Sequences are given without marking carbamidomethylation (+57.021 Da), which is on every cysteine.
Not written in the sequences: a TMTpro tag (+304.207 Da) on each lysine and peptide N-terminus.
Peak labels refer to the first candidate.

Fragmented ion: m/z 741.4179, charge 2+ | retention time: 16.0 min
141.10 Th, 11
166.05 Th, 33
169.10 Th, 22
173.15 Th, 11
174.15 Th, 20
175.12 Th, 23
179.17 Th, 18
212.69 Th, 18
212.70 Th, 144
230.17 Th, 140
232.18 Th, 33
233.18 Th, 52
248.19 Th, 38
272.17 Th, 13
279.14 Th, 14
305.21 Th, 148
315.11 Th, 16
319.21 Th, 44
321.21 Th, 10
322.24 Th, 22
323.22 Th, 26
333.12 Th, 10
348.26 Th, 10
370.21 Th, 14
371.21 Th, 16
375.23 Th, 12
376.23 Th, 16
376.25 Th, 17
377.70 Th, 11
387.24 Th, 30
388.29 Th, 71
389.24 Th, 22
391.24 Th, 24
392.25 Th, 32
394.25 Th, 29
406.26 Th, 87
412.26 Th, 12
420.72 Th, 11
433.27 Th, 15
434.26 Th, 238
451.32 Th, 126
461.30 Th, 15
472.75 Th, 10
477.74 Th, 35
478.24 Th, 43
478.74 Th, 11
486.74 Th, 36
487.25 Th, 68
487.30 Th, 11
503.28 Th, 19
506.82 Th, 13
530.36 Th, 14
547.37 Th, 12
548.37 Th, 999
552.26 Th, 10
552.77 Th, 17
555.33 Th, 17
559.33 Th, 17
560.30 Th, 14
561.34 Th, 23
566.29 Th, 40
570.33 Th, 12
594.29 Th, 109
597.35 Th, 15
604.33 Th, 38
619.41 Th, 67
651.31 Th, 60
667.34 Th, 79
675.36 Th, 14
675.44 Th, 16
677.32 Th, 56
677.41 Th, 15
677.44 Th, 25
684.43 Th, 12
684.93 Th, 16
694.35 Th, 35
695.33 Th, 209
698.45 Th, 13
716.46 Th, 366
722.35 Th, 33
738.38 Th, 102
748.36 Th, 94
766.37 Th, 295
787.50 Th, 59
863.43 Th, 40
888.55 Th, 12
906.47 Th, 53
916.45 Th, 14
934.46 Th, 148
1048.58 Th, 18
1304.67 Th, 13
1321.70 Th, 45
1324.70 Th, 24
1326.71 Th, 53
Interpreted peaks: y1 +K 451.32, y2 +P 548.37, y3 +A 619.41, y4 +P 716.46, y5 +A 787.50, y5++ 394.25, y6 +T 888.55, y7 +C 1048.58, b1 +E 434.26, b2 +C 594.29, b3 +T 695.33, b4 +A 766.37, b5 +P 863.43, b6 +A 934.46, y2-H2O 530.36, y4-H2O 698.45, b3-H2O 677.32, b4-H2O 748.36, b6-H2O 916.45, a1 406.26, a2 566.29, a3 667.34, a4 738.38, a6 906.47, int(AP-CO) 141.10, int(AP) 169.10, int(CTA-H2O) 315.11, int(CTA) 333.12, cleaved tag 305.21
Top candidate: ECTAPAPK, very high, 99%
Modified residues: only the fixed ones; Precursor error: +0.5 ppm; Cleavages seen: 7 of 7; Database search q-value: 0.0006; Taxon: Rattus norvegicus; Observed mass: 1480.821 Da; Order taken from the database: none

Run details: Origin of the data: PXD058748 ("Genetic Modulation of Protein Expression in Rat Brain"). Sample species: Rattus norvegicus. Experimental condition: material: whole brain. The protein sample was treated with trypsin for digestion. Mass spectrometer: Orbitrap Fusion. Fragmentation method: HCD.